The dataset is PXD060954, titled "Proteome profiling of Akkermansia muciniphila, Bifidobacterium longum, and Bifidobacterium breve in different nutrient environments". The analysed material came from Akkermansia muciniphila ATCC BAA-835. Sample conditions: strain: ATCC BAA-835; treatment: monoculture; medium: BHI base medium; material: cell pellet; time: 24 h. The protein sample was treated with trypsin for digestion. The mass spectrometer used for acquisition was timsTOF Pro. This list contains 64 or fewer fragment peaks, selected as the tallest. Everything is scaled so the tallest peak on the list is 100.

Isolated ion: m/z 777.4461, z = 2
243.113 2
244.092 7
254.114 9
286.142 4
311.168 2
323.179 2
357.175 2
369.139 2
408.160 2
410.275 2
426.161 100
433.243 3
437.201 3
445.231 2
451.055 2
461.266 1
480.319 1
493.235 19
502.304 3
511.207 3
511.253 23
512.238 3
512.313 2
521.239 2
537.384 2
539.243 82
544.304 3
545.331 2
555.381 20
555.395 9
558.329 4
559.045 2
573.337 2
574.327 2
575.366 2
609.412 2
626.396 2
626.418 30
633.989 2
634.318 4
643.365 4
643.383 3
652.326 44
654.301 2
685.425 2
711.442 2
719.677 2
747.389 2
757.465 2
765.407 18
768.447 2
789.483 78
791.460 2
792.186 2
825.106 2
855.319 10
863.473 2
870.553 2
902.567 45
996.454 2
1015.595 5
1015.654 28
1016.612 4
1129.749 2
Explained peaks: ADG internal at 244.092, b3 at 254.114, ADGL internal at 357.175, b4 at 369.139, b5 at 426.161, b6-H2O at 521.239, b6 at 539.243, y5 at 555.381, y6 at 626.418, b7-H2O at 634.318, b7 at 652.326, b8-H2O at 747.389, b8 at 765.407, p-H2O 2+ at 768.447, y7 at 789.483, y8 at 902.567, y9 at 1015.654
Candidates, best first: {"(-17.03)-QAADGLLLYAPVVLK": "firm"}
Mods: cyclisation to pyroglutamate on the N-terminus
Calculated monoisotopic mass: 1552.8865 Da
Share of listed intensity explained: 75%
Bonds covered: 8 of 14
Protein match: L-glutamate gamma-semialdehyde dehydrogenase (Amuc_2066, B2UPA5)
Organism: Akkermansia muciniphila
Observed mass: 1552.878 Da